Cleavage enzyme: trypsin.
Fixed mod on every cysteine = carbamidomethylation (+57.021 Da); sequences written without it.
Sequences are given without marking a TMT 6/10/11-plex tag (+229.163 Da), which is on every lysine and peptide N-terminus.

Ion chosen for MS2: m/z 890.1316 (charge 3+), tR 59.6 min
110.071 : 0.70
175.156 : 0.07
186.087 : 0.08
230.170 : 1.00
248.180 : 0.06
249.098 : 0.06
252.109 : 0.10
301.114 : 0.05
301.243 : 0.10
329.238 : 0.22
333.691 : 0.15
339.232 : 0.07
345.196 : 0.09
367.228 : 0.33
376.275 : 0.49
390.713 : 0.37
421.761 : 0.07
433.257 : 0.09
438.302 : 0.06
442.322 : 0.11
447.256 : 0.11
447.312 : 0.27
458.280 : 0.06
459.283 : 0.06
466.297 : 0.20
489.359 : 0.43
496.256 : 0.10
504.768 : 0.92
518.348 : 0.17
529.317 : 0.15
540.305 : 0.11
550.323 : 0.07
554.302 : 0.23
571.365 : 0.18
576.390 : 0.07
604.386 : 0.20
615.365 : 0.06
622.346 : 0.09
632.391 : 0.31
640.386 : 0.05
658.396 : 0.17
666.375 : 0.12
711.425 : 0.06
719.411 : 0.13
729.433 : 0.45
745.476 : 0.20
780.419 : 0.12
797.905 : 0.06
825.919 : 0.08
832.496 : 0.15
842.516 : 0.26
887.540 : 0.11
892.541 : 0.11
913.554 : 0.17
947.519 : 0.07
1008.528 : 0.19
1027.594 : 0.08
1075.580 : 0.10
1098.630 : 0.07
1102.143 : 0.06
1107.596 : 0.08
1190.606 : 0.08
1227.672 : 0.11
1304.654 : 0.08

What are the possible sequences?
VLESAIANAEHNDGADIDDLK
Confidence in the match: 99%

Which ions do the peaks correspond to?
376.275 is y(1) | 489.359 is y(2) | 604.386 is y(3) | 719.411 is y(4) | 832.496 is y(5) | 947.519 is y(6) | 1075.580 is y(8) | 1190.606 is y(9) | 1304.654 is y(10) | 329.238 is b(1) | 442.322 is b(2) | 571.365 is b(3) | 658.396 is b(4) | 729.433 is b(5) | 842.516 is b(6) | 913.554 is b(7) | 1027.594 is b(8) | 1098.630 is b(9) | 1227.672 is b(10) | 825.919 is b(14)(2+) | 640.386 is b(4)-18 | 711.425 is b(5)-18 | 301.243 is a(1) | 186.087 is AN internal | 252.109 is HN internal | 110.071 is immonium H | 230.170 is cleaved tag
Probably mixed in: LGEHNIDVLEGNEQFINAAK/3 at m/z 890.48, with 447.312 is y(2) | 518.348 is y(3) | 529.317 is b(3) | 632.391 is y(4) | 666.375 is b(4) | 745.476 is y(5) | 780.419 is b(5) | 892.541 is y(6) | 1008.528 is b(7) | 1107.596 is b(8)